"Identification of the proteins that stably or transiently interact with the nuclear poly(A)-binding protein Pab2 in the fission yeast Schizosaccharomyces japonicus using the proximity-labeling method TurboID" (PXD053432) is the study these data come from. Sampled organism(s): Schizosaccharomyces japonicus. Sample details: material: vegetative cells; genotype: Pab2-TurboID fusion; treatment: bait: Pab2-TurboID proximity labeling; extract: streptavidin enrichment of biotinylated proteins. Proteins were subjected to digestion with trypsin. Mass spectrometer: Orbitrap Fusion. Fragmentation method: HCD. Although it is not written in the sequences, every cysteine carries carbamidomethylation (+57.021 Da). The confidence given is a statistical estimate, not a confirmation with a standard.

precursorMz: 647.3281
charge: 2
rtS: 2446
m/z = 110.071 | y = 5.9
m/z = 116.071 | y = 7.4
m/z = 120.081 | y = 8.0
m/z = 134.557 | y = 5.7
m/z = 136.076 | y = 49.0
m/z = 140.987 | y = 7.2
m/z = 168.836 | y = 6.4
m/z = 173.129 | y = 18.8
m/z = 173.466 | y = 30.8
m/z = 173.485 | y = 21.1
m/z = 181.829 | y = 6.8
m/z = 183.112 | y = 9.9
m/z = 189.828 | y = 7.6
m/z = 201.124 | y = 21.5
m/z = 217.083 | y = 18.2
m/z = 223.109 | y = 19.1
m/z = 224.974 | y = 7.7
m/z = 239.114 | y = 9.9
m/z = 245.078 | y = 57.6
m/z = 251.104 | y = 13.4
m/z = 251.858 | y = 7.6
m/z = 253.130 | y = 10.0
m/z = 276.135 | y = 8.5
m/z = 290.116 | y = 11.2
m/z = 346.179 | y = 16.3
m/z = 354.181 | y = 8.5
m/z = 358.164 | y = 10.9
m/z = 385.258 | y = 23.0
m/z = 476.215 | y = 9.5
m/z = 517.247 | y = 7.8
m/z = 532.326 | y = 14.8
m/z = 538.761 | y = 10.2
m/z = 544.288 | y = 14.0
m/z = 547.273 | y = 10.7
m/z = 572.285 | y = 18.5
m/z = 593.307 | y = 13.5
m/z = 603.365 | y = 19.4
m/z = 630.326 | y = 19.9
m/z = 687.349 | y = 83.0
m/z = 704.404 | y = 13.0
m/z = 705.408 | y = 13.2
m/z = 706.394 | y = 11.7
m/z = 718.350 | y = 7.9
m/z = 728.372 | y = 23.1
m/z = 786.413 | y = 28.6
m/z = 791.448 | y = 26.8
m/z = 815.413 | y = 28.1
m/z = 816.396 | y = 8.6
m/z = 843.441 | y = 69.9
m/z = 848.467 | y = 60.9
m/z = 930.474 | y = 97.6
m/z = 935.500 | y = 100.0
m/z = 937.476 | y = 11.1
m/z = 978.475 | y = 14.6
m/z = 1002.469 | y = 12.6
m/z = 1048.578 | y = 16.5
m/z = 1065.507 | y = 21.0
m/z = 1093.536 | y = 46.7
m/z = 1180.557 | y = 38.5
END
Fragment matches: y1 +P 116.071; y2 +H 253.130; y3 +T 354.181; y5 +YL 630.326; y6 +G 687.349; y7 +V 786.413; y8 +G 843.441; y9 +S 930.474; y10 +Y 1093.536; y10++ 547.273; y11 +S 1180.557; b2 +IS 201.124; b2-H2O 183.112; b3-H2O 346.179; a2 173.129; SY-CO internal 223.109; TH internal 239.114; SY internal 251.104; immonium H 110.071; immonium Y 136.076
Best match: ISYSGVGYLTHP (0.99)
PTMs: none | Monoisotopic mass: 1292.6401 Da | Share of listed intensity explained: 45% | Bond coverage: 10 of 11 | Precursor neutral mass: 1292.642 Da